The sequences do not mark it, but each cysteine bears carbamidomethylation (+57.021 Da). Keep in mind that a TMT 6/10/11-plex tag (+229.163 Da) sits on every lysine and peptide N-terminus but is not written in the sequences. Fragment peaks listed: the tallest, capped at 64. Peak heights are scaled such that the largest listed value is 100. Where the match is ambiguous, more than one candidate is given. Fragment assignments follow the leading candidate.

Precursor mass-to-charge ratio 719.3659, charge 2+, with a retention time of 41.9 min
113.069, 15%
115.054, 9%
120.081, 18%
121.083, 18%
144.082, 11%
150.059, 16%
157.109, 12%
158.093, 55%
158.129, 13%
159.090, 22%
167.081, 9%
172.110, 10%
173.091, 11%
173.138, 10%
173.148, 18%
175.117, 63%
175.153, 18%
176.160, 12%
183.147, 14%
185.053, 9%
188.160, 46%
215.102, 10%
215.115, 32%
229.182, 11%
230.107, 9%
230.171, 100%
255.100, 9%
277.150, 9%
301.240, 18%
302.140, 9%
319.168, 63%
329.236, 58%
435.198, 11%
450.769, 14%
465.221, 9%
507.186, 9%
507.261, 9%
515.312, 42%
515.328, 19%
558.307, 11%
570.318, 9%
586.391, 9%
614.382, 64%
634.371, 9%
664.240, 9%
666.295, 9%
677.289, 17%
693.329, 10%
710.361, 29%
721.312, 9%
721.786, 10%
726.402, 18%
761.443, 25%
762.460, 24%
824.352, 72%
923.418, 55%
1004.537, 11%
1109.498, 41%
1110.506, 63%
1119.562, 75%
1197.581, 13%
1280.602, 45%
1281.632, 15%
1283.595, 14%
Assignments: 175.117 (y1+ +R) | 319.168 (y3+ +SG) | 677.289 (y7+) | 824.352 (y8+ +F) | 923.418 (y9+ +V) | 1109.498 (y10+ +W) | 329.236 (b1+ +V) | 515.312 (b2+ +W) | 614.382 (b3+ +V) | 761.443 (b4+ +F) | 1004.537 (b7+ +GGE) | 1119.562 (b8+ +D) | 157.109 (y1-H2O+) | 158.093 (y1-NH3+) | 215.115 (y2-NH3+) | 302.140 (y3-NH3+) | 301.240 (a1+) | 586.391 (a3+) | 710.361 (precursor-H2O++) | 120.081 (imm. F) | 159.090 (imm. W) | 230.171 (intact tag)
Shortlist:
* VWVFGGEDSGR 0.99
Modified residues: only the fixed ones
Chemical formula: C62[13C]4H97N16[15N]O19
Calculated monoisotopic mass: 1436.7251 Da
Precursor mass error: -5.5 ppm
Intensity explained: 59%
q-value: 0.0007
Observed mass: 1436.717 Da

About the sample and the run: Conditions of this sample: organism: Haematococcus pluvialis; material: extracellular vesicles from culture medium; treatment: high light (350 µmol/m2/s) and sodium acetate (45 mM) stress; extract: exosome protein extraction kit, tryptic peptides; method: TMT labelling, HPLC fractionation, LC-MS/MS. The digesting enzyme was trypsin.